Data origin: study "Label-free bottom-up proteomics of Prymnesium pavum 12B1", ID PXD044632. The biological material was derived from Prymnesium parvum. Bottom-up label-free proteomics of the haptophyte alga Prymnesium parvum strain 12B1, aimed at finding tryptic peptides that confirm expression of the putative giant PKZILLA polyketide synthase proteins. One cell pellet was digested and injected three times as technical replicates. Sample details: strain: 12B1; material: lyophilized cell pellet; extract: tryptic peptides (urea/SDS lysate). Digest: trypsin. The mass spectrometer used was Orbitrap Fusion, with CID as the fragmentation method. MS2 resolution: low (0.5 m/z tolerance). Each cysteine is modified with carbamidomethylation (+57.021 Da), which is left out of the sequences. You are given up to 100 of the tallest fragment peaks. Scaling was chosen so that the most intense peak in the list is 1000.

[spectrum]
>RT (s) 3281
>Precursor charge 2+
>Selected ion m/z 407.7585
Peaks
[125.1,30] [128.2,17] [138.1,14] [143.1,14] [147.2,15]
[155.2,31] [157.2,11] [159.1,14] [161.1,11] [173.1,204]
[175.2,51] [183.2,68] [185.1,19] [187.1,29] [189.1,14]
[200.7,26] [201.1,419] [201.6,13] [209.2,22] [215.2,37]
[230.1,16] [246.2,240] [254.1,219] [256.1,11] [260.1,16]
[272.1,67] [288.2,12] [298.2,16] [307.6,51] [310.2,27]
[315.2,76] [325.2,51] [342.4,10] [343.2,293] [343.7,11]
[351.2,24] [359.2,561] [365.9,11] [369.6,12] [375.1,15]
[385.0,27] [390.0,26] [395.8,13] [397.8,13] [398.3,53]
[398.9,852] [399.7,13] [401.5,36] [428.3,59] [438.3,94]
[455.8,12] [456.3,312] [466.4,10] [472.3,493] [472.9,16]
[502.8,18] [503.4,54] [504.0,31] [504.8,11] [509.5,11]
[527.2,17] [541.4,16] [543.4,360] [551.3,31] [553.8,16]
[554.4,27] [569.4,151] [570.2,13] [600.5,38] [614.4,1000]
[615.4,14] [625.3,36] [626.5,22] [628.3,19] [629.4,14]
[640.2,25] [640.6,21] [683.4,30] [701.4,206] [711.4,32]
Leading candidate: LSAAILAR
Posterior probability: 99%
Molecular formula: C36H67N11O10
Calculated monoisotopic mass: 813.5072 Da
Mass error: -5.9 ppm
Source protein: Vesicle-fusing ATPase (AB1Y20_018305, A0AB34JP80)
Residues: 117-124
Organism: Prymnesium parvum
Observed mass: 813.502 Da
Labelled peaks: 173.1: a_2; 175.2: y_1; 183.2: b_2-H2O; 201.1: b_2; 246.2: y_2; 254.1: b_3-H2O; 272.1: b_3; 315.2: a_4; 325.2: b_4-H2O; 343.2: b_4; 351.2: y_7^2; 359.2: y_3; 398.9: parent-H2O^2; 428.3: a_5; 438.3: b_5-H2O; 456.3: b_5; 472.3: y_4; 543.4: y_5; 551.3: b_6-H2O; 569.4: b_6; 570.2: b_6 M+1; 614.4: y_6; 615.4: y_6 M+1; 683.4: y_7-H2O; 701.4: y_7